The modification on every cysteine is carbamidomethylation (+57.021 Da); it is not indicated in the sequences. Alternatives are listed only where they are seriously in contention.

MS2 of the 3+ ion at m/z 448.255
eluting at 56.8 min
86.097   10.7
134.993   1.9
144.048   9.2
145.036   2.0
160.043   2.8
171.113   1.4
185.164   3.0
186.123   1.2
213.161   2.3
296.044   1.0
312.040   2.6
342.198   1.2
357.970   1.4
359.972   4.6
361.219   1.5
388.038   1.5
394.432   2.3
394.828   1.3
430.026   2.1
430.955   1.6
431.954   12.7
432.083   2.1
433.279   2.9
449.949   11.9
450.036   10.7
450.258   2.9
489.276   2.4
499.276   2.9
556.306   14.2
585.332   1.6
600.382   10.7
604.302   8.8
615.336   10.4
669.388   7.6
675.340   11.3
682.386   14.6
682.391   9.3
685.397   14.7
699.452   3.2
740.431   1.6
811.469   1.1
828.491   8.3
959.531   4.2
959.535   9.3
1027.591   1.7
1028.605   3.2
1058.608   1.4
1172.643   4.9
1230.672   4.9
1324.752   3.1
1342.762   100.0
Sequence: LGNVMEVPRVTK
Confidence: 99%
Calculated monoisotopic mass: 1341.7439 Da; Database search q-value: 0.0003; Protein: Large ribosomal subunit protein uL5 (rplE, A0A0D0SEY4); Residues: 22-33; Neutral mass: 1341.743 Da; Order taken from the database: P8-K12
Fragment matches: 600.38 y5; 699.45 y6; 828.49 y7; 959.54 y8; 1058.61 y9; 1172.64 y10; 615.34 y11++; 171.11 b2; 811.47 y7-NH3; 86.10 immonium L/I

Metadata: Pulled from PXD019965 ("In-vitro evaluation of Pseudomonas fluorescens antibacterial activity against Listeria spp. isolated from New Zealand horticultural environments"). Taxonomy: Pseudomonas fluorescens. Cultures grown 24 h in BHI broth, pelleted; whole-cell lysates urea-denatured, cysteines alkylated with iodoacetamide, trypsin digested; nanoLC-MS/MS on TripleTOF 6600 with information-dependent acquisition, ProteinPilot search against UniProt P. fluorescens. Sample conditions: material: cells; medium: BHI broth; time: 24 h growth; extract: whole-cell lysate, tryptic digest. The proteins underwent trypsin digestion. Data were collected on TripleTOF 6600.